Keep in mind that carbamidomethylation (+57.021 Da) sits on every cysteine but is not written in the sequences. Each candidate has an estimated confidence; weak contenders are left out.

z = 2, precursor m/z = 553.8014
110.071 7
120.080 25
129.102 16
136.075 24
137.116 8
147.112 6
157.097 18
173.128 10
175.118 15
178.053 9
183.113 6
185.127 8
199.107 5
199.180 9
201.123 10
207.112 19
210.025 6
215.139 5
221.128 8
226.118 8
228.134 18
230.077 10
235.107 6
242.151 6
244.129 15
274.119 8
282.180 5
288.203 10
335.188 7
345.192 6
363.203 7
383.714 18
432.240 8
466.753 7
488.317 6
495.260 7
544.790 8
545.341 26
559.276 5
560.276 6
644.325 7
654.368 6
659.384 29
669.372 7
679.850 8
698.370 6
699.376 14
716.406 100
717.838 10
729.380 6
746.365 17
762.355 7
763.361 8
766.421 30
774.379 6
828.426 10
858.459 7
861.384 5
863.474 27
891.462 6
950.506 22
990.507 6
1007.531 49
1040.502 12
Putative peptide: VGSFGNGTVLR, 99%
PTMs: none | Molecular formula: C48H79N15O15 | Bonds covered: 9 of 10 | Protein: 2'-5'-oligoadenylate synthase-like protein (OASL, Q15646) | Precursor neutral mass: 1105.588 Da
Peaks accounted for: 120.080 [imm F] | 129.102 [a2] | 157.097 [b2] | 173.128 [int(TV-CO)] | 175.118 [y1] | 183.113 [int(TV-H2O)] | 201.123 [int(TV)] | 207.112 [int(SF-CO)] | 226.118 [b3-H2O] | 235.107 [int(SF)] | 244.129 [b3] | 288.203 [y2] | 432.240 [y8²⁺] | 466.753 [y9-H2O²⁺] | 488.317 [y4] | 495.260 [y10-H2O²⁺] | 544.790 [precursor-H2O²⁺] | 545.341 [y5] | 659.384 [y6] | 699.376 [y7-NH3] | 716.406 [y7] | 863.474 [y8] | 950.506 [y9] | 990.507 [y10-NH3] | 1007.531 [y10]

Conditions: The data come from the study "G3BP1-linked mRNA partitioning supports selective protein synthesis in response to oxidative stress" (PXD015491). Sample from Homo sapiens. Conditions of this sample: strain: PC-3; material: cells; extract: streptavidin pull-down of APEX-biotinylated proteins; silac mix: light empty-vector APEX control and heavy APEX-G3BP1. Enzymatic digestion was performed using trypsin. Instrument used: Orbitrap Fusion Lumos. Fragmentation used: HCD.